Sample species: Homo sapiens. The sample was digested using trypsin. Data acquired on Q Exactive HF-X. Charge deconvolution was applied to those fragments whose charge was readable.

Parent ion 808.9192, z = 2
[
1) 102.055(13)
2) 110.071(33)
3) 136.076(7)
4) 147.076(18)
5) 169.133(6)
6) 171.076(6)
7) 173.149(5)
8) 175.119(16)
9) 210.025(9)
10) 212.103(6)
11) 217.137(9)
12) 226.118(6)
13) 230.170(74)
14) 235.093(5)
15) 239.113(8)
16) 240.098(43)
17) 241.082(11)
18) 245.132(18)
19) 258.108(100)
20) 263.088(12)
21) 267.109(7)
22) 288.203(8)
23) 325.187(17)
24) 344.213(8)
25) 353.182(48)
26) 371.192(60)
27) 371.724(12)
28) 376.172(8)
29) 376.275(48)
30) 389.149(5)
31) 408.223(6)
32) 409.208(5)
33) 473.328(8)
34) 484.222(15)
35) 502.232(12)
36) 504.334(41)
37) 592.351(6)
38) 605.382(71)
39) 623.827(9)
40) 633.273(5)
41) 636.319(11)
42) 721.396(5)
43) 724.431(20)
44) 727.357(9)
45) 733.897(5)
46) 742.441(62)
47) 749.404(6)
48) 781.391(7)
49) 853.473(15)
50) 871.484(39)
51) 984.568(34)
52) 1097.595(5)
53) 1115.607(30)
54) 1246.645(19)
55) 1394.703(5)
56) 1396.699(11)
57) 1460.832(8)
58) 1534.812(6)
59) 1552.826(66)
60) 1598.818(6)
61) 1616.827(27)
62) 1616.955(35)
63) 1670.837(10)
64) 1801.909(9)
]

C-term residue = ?
Lysine (K).

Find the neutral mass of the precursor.
Subtract 1.00728 from the m/z and multiply the result by 2: 1615.824 Da.

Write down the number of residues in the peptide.
Peptide length = 11 residues.

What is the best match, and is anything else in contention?
EQIMMLEHTQK[TMT6plex]
Est. probability: 99%
Other possibilities: none

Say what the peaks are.
102.055 a(1)
110.071 imm. H
217.137 internal IM-CO
230.170 cleaved tag
235.093 internal MM-CO
239.113 internal HT
240.098 b(2)-H2O
241.082 b(2)-NH3
245.132 internal IM
258.108 b(2)
263.088 internal MM
267.109 internal EH
353.182 b(3)-H2O
371.192 b(3)
376.172 internal IMM
376.275 y(1)
484.222 b(4)-H2O
502.232 b(4)
504.334 y(2)
605.382 y(3)
623.827 y(8)++
633.273 b(5)
724.431 y(4)-H2O
742.441 y(4)
853.473 y(5)-H2O
871.484 y(5)
984.568 y(6)
1097.595 y(7)-H2O
1115.607 y(7)
1246.645 y(8)
1616.827 prec

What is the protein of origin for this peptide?
Guanylate-binding protein 6 (GBP6, Q6ZN66), residues 544 to 554.

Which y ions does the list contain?
y1, y2, y3, y4, y5, y6, y7 and y8.

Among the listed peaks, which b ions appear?
b2, b3, b4 and b5.

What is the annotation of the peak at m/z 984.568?
The peak at m/z 984.568 is the ion y(6), which here means the last 6 residues (LEHTQK), charge 1+.